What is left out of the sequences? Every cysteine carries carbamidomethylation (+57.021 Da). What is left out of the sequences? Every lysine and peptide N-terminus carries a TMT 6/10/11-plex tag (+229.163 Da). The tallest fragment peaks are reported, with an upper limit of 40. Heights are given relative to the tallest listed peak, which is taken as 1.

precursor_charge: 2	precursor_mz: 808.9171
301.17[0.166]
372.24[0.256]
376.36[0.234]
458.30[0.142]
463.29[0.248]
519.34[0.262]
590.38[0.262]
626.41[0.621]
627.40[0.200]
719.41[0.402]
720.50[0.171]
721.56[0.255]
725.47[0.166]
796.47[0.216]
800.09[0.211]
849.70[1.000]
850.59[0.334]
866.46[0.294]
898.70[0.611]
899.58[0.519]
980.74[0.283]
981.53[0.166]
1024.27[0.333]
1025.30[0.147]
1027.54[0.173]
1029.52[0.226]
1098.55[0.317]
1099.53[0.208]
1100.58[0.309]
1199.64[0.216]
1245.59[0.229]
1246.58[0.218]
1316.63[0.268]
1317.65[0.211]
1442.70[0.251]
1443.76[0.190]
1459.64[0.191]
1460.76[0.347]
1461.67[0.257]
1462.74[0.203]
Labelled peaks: 898.70 y8, 719.41 b5, 1098.55 y10, 1100.58 b8, 866.46 b6, 1316.63 y12, 519.34 b3, 590.38 b4, 372.24 b2, 1442.70 b12, 376.36 y7^2, 1245.59 y11, 1029.52 b7, 1246.58 y11 iso1, 1199.64 b9, 800.09 prec-H2O^2, 1317.65 y12 iso1, 1099.53 y10 iso1, 1443.76 b12 iso1, 1027.54 y9, 720.50 b5 iso1, 301.17 b1
Peptide call: AAFAEFYAVAGDR
Reliability: very strong
Modifications: only the fixed ones
Monoisotopic mass: 1615.8197 Da

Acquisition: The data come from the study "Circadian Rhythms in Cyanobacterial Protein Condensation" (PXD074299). The sample originates from Synechococcus elongatus PCC 7942 = FACHB-805. Sample conditions: strain: PCC 7942; time: dawn; extract: insoluble pellet fraction. For digestion, trypsin was used. Fragmentation: CID; instrument: Orbitrap Fusion Lumos. Fragment m/z values are accurate only to about 0.5.